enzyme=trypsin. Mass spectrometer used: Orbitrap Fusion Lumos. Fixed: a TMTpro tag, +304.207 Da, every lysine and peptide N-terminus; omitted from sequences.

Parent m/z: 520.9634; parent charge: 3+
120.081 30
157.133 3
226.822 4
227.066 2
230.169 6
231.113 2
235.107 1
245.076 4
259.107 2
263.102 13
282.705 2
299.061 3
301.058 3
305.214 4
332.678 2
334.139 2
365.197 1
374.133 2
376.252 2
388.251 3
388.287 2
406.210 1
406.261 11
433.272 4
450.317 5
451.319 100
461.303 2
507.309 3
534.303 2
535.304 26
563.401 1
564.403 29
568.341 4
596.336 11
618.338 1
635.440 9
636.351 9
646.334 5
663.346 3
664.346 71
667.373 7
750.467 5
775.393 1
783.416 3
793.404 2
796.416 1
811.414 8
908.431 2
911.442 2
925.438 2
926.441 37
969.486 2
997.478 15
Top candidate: TEEFDAIK
Probability correct: 0.99
PTMs: only the fixed ones; Monoisotopic mass: 1559.8692 Da; Cleavages seen: 7 of 7; Observed mass: 1559.868 Da; Order not shown by the fragments: none
Peak annotations:
451.319  y1 +K
564.403  y2 +I
282.705  y2++
635.440  y3 +A
750.467  y4 +D
406.261  b1 +T
535.304  b2 +E
664.346  b3 +E
811.414  b4 +F
926.441  b5 +D
997.478  b6 +A
646.334  b3-H2O
793.404  b4-H2O
908.431  b5-H2O
507.309  a2
636.351  a3
783.416  a4
969.486  a6
235.107  int. FD-CO
263.102  int. FD
334.139  int. FDA
120.081  imm. F
305.214  tag ion